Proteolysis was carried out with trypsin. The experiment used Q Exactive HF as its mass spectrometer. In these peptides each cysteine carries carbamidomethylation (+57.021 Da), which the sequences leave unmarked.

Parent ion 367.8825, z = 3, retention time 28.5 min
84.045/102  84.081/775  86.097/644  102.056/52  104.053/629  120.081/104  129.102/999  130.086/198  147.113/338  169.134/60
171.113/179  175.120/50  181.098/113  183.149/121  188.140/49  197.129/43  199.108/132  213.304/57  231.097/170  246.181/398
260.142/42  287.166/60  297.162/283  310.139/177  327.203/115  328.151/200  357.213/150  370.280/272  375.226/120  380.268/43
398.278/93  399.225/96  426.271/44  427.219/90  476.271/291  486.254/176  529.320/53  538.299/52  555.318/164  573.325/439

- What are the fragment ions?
  147.113 y1+
246.181 y2+
375.226 y3+
476.271 y4+
573.325 y5+
287.166 y5++
260.142 b2+
529.320 b5+
129.102 y1-H2O+
130.086 y1-NH3+
357.213 y3-H2O+
555.318 y5-H2O+
169.134 int VP-CO
171.113 int IG
181.098 int PT-H2O
197.129 int VP
199.108 int PT
231.097 int TE
310.139 int PTE-H2O
328.151 int PTE
398.278 int KIGV
427.219 int VPTE
84.045 imm. E-H2O
84.081 imm. K-NH3
86.097 imm. L/I
102.056 imm. E
104.053 imm. M

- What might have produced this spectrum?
  MKIGVPTEVK
Match confidence: 0.99

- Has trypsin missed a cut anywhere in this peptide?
  1 missed: after K2.